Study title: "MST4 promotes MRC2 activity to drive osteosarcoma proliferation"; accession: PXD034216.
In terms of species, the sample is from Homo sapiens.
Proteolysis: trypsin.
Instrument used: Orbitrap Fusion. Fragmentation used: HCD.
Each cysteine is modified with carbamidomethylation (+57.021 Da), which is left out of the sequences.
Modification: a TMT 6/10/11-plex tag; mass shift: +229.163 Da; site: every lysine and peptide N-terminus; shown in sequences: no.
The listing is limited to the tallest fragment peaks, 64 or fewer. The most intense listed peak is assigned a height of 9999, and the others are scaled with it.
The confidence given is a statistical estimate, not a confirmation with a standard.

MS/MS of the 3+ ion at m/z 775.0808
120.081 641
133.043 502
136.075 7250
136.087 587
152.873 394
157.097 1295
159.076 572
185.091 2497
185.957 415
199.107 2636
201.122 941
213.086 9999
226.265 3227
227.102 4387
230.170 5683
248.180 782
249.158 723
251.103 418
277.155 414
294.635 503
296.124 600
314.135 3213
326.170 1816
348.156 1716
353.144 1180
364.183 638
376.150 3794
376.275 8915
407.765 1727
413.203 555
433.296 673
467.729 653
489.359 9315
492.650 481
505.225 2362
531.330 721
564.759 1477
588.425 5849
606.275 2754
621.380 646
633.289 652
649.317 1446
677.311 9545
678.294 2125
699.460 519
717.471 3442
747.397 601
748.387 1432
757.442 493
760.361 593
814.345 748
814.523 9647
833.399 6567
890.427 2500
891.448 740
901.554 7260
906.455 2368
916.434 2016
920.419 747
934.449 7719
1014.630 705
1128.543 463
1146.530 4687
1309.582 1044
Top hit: CDTAVGTPDYISPEVLK
Chance of being right: 99%
Intensity explained: 84%
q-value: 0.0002
Residues the ladder does not order: C1-D2, V5-G6, P8-D9
Annotated peaks: 133.043 [C(cam) immonium], 136.075 [Y immonium], 157.097 [VG internal], 159.076 [GT internal], 185.091 [SP internal], 199.107 [TP internal], 201.122 [IS internal], 213.086 [PD internal], 227.102 [PE internal], 230.170 [intact tag], 249.158 [YI-28 internal], 277.155 [YI internal], 296.124 [TPD-18 internal], 314.135 [TPD internal], 326.170 [PEV internal], 364.183 [YIS internal], 376.150 [PDY internal], 376.275 [y1], 407.765 [y5(2+)], 413.203 [SPEV internal], 489.359 [y2], 505.225 [b2], 588.425 [y3], 606.275 [b3], 649.317 [a4], 677.311 [b4], 699.460 [y4-18], 717.471 [y4], 814.523 [y5], 833.399 [b6], 901.554 [y6], 906.455 [a7], 916.434 [b7-18], 934.449 [b7], 1014.630 [y7], 1146.530 [b9], 1309.582 [b10]